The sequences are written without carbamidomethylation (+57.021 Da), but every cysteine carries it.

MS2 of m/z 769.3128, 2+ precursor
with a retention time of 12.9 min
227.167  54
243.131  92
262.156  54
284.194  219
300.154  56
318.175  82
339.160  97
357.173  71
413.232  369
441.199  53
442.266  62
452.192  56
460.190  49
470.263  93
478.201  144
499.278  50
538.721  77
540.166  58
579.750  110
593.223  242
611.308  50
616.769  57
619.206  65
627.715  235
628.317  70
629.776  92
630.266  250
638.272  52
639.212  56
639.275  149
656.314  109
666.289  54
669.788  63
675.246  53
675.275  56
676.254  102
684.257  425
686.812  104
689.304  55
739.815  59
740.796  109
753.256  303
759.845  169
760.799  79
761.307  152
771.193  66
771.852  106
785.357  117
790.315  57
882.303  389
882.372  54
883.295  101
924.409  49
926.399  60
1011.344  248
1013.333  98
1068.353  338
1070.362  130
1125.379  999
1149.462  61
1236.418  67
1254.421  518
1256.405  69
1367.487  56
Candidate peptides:
1. GLLEGGEECDCGNK (99%)
Molecular formula: C59H96N18O26S2
Theoretical neutral mass: 1536.6185 Da
Error: -4.8 ppm
Explained intensity: 65%
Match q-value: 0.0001
Neutral mass: 1536.611 Da
Order taken from the database: G12-K14
Annotated peaks: y3 at 318.18 | y4 at 478.20 | y5 at 593.22 | y6 at 753.26 | y7 at 882.30 | y8 at 1011.34 | y9 at 1068.35 | y10 at 1125.38 | y11 at 1254.42 | y11++ at 627.72 | y12 at 1367.49 | y12++ at 684.26 | y13++ at 740.80 | b3 at 284.19 | b4 at 413.23 | b5 at 470.26 | b7 at 656.31 | b8 at 785.36 | y4-H2O at 460.19 | y11-H2O at 1236.42 | y11-NH3++ at 619.21 | y12-H2O++ at 675.25 | a7 at 628.32 | precursor-NH3++ at 760.80 | internal LE at 243.13 | internal LEG at 300.15 | internal LEGG at 357.17

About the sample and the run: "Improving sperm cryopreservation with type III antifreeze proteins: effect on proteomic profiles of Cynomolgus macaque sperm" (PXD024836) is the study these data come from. The sample: organism: Macaca fascicularis; material: sperm. Enzymatic digestion was performed using trypsin. The measurements were made on timsTOF Pro.